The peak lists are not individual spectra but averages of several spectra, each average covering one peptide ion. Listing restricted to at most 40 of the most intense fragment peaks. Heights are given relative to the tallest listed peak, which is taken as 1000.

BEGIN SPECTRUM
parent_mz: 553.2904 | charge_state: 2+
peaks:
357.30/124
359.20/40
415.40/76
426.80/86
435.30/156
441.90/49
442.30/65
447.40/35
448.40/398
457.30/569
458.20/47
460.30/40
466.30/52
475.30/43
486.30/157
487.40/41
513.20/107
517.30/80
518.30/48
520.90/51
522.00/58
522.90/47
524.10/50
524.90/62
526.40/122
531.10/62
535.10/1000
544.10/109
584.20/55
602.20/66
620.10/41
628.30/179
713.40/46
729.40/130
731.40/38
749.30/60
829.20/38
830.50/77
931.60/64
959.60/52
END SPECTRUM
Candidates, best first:
1. SSTTTAAEPLK, probability 0.99
Monoisotopic mass: 1104.5663 Da; Stretches of unproven order: P9-L10
Fragment annotation:
y3	357.30
b4-H2O	359.20
y9-H2O^2+	457.30
b5-H2O	460.30
y9^2+	466.30
y4	486.30
y4 isotope	487.40
prec-H2O^2+	544.10
b7-H2O	602.20
y6	628.30
y7	729.40
b8-H2O	731.40
b8	749.30
y8	830.50
y9	931.60
b10	959.60

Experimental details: Taxonomy: Escherichia coli. Method used for fragmentation: CID. Fragment m/z values are accurate only to about 0.5.